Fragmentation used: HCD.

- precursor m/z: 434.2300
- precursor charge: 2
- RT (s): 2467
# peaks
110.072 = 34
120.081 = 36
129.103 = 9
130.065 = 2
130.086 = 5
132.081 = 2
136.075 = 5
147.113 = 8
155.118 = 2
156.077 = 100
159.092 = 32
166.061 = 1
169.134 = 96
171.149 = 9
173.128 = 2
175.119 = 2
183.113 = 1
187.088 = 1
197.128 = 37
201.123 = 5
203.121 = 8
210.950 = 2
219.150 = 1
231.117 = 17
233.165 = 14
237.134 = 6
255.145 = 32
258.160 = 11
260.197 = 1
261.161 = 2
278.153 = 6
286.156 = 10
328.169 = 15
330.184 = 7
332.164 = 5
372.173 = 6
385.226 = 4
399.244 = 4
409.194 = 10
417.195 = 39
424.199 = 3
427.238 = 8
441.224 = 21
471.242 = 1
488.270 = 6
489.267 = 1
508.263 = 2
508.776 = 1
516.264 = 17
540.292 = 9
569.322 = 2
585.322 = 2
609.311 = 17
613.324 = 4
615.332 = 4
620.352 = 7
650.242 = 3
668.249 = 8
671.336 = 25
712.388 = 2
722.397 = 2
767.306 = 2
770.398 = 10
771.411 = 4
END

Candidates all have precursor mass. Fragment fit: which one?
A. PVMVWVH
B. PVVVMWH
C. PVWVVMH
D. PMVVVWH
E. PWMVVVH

Option A. b and y ions matched: 10 for A, 5 for B, 5 for C, 7 for D and 5 for E.

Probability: 0.99
Identified fragments: Imm-H = 110.072; y1 = 156.077; Imm-W = 159.092; a2 = 169.134; b2 = 197.128; VM-CO internal = 203.121; VM internal = 231.117; y2-H2O = 237.134; y2 = 255.145; VW-CO internal = 258.160; VW internal = 286.156; b3 = 328.169; VMV internal = 330.184; VWV internal = 385.226; a4 = 399.244; MVW internal = 417.195; b4 = 427.238; y3 = 441.224; VMVW internal = 516.264; y4 = 540.292; y5 = 671.336; b6 = 712.388; y6 = 770.398